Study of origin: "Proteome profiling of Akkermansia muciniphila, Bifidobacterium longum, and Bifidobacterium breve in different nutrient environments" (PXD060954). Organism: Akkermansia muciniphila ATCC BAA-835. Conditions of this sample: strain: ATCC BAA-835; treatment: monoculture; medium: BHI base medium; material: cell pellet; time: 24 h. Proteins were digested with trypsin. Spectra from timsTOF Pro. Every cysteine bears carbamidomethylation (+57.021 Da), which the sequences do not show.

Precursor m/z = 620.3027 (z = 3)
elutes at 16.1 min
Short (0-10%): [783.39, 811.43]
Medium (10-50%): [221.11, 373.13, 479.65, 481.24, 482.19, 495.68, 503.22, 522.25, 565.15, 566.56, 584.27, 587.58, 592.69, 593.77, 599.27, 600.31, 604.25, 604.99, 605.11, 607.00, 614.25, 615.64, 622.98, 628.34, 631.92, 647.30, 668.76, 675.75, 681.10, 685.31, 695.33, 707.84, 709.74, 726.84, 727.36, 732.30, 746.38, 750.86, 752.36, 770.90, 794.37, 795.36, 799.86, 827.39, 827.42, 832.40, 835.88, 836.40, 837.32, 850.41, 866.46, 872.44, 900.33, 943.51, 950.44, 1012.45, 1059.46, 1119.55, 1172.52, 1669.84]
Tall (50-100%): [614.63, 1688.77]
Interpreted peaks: 600.31 y10++, 750.86 y13++, 794.37 y14++, 1688.77 y15, 835.88 y15-H2O++, 836.40 y15-NH3++, 614.63 precursor-NH3+++
Shortlist:
1. GLTSAETEHVLCEVSAR (highly likely)
Theoretical neutral mass: 1857.8891 Da | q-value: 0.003 | Measured neutral mass: 1857.886 Da | Order not shown by the fragments: G1-L2, A5-T7, E8-R17